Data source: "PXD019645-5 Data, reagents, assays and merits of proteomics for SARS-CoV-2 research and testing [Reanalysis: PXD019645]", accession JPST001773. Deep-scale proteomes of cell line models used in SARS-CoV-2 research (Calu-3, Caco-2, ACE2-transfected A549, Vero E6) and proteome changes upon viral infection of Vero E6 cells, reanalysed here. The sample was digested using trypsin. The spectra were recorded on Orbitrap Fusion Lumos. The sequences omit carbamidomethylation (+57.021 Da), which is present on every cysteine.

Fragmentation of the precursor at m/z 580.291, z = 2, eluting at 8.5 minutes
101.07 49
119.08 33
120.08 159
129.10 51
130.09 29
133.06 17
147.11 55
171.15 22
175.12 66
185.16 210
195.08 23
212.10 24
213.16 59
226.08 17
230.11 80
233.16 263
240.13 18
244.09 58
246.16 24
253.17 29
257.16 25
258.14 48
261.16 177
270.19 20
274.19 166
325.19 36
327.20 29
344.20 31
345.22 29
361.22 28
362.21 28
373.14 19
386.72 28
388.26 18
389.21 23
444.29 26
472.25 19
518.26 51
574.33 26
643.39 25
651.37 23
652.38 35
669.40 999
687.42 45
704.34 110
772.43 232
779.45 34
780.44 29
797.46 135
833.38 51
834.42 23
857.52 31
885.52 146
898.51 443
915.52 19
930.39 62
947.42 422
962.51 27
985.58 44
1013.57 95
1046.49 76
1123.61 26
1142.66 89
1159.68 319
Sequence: IVNEWEDVR (confidence 99%)
Modifications: none
Elemental formula: C51H78N14O17
Theoretical neutral mass: 1158.5669 Da
Matched intensity: 24%
Ion assignments:
y1: 175.12
a2: 185.16
b2: 213.16
y2-NH3: 257.16
y2: 274.19
b3: 327.20
y3: 389.21
y4: 518.26
y5: 704.34
y6: 833.38
y7-NH3: 930.39
y7: 947.42
y8: 1046.49
Likely co-fragmented peptide: IRLPYELQK/2 at m/z 580.34, with y1 147.11, b2 270.19, y3 388.26, b5 643.39, b6 772.43, b7 885.52, b8 1013.57